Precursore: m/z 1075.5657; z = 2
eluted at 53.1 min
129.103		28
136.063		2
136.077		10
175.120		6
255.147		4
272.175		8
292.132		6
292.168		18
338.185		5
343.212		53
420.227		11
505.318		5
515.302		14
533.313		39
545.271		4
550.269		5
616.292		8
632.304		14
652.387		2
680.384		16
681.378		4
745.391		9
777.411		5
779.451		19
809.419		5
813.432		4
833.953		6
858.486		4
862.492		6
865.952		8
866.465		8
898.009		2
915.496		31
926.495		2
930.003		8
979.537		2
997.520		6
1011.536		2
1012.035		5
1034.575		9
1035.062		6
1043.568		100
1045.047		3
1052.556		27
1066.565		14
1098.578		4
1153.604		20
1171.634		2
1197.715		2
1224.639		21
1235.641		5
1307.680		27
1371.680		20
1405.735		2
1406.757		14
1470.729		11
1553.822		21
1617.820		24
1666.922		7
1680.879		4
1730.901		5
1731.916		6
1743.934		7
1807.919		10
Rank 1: GAYKIFVM[+15.9949]ATHGLLSSDAPR (99%)
Modified residues: oxidation on M8
Formula: C96H152N26O28S
Monoisotopic mass: 2149.0990 Da
Explained intensity: 86%
From protein: Phosphoribosyl pyrophosphate synthase-associated protein 2 (PRPSAP2, O60256)
Protein positions: 289-308
Protein's organism: Homo sapiens
Precursor neutral mass: 2149.117 Da
Order not fixed by the main ion series: G1-A2, G12-L13, S16-D17
Ions assigned: y1 +R at 175.120, y2 +P at 272.175, y3 +A at 343.212, y5 +SD at 545.271, y6 +S at 632.304, y7 +L at 745.391, y9 +GL at 915.496, y10 +H at 1052.556, y11 +T at 1153.604, y12 +A at 1224.639, y13 +M[+15.9949] at 1371.680, y15 +FV at 1617.820, y15++ at 809.419, y16 +I at 1730.901, y16++ at 865.952, y17++ +K at 930.003, y18++ +Y at 1011.536, b3 +GAY at 292.132, b4 +K at 420.227, b5 +I at 533.313, b6 +F at 680.384, b7 +V at 779.451, b8 +M[+15.9949] at 926.495, b9 +A at 997.520, b10 +T at 1098.578, b11 +H at 1235.641, b13 +GL at 1405.735, b17 at 1807.919, y2-NH3 at 255.147, y13-CH4SO at 1307.680, y14-CH4SO at 1406.757, y15-CH4SO at 1553.822, y15-CH4SO++ at 777.411, y16-CH4SO++ at 833.953, y17-CH4SO++ at 898.009, y18-CH4SO++ at 979.537, b5-H2O at 515.302, b8-CH4SO at 862.492, b10-CH4SO at 1034.575, b11-CH4SO at 1171.634, a5 at 505.318, a6 at 652.387, p-CH4SO++ at 1043.568, p-H2O++ at 1066.565, internal YK at 292.168, immonium Y at 136.077, y18++ iso1 at 1012.035, y16 iso1 at 1731.916

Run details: The specimen is from Homo sapiens. For digestion, trypsin was used. The data were collected using HCD fragmentation.